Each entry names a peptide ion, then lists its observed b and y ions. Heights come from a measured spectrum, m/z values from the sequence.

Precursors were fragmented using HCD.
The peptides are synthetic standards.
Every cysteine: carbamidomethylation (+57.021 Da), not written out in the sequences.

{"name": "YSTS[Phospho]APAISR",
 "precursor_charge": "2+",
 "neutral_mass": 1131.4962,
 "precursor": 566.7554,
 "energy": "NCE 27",
 "m_z": [175.119,251.103,262.151,272.166,375.235,441.708,446.272,485.224,543.325,614.362,781.360,882.408,969.440],
 "I": [6,21,19,8,4,11,4,6,100,20,15,6,12],
 "assignment": ["y1","b2","y2","y5^2","y3","y8^2","y4","y9^2","y5","y6","y7","y8","y9"]}

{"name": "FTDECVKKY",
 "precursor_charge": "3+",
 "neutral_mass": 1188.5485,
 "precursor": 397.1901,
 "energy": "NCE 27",
 "m_z": [182.081,249.123,310.176,349.189,413.710,438.271,471.223,521.747,537.340,697.370,826.413,941.440],
 "I": [49,15,42,10,24,31,58,100,14,38,28,15],
 "assignment": ["y1","b2","y2","y5^2","y6^2","y3","y7^2","y8^2","y4","y5","y6","y7"]}

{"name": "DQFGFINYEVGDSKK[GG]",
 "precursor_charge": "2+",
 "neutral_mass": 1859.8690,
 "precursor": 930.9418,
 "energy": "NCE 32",
 "m_z": [244.093,261.156,389.251,391.161,448.183,476.283,591.310,595.251,648.331,747.400,809.399,876.442,985.441,1039.505,1153.548,1266.632,1413.701,1470.722,1617.791],
 "I": [100,35,28,19,32,68,18,19,74,52,3,36,4,44,64,35,10,20,7],
 "assignment": ["b2","y1","y2","b3","b4","y3","y4","b5","y5","y6","y13^2","y7","b8","y8","y9","y10","y11","y12","y13"]}

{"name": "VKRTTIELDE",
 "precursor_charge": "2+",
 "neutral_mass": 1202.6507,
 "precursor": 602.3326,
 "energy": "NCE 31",
 "m_z": [148.060,228.171,263.087,350.229,376.171,384.272,414.751,471.293,485.319,505.214,528.806,552.798,586.367,699.451,828.494,941.578,976.495,1056.605,1104.589],
 "I": [28,2,62,5,12,5,31,49,1,4,100,4,5,24,59,31,5,16,1],
 "assignment": ["y1","b2","y2","b6^2","y3","b3","b7^2","b8^2","b4","y4","b9^2","y9^2","b5","b6","b7","b8","y8","b9","y9"]}

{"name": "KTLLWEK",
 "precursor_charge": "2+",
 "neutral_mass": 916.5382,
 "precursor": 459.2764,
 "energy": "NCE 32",
 "m_z": [147.113,230.150,276.155,343.234,456.318,462.235,575.319,642.397,688.403,771.440,789.451],
 "I": [34,5,28,3,7,67,37,5,54,13,100],
 "assignment": ["y1","b2","y2","b3","b4","y3","y4","b5","y5","b6","y6"]}

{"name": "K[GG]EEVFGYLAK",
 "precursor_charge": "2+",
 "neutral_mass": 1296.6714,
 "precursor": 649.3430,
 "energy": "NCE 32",
 "m_z": [147.113,218.150,331.234,372.188,484.230,494.297,501.230,551.319,600.299,698.387,747.367,797.456,804.389,926.498,967.452,1055.541,1080.536,1151.573],
 "I": [31,47,31,23,3,9,20,35,12,60,9,37,14,100,27,50,8,5],
 "assignment": ["y1","y2","y3","b2","b7^2","y4","b3","y5","b4","y6","b5","y7","b6","y8","b7","y9","b8","b9"]}

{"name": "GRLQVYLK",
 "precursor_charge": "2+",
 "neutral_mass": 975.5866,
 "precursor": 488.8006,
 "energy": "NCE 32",
 "m_z": [147.113,214.130,228.140,260.197,277.674,327.214,359.206,423.260,455.272,522.329,554.341,650.387,717.404,763.471,830.488],
 "I": [48,2,3,26,6,1,4,9,20,3,74,2,100,4,46],
 "assignment": ["y1","b2","b4^2","y2","b5^2","b3","b6^2","y3","b4","y4","b5","y5","b6","y6","b7"]}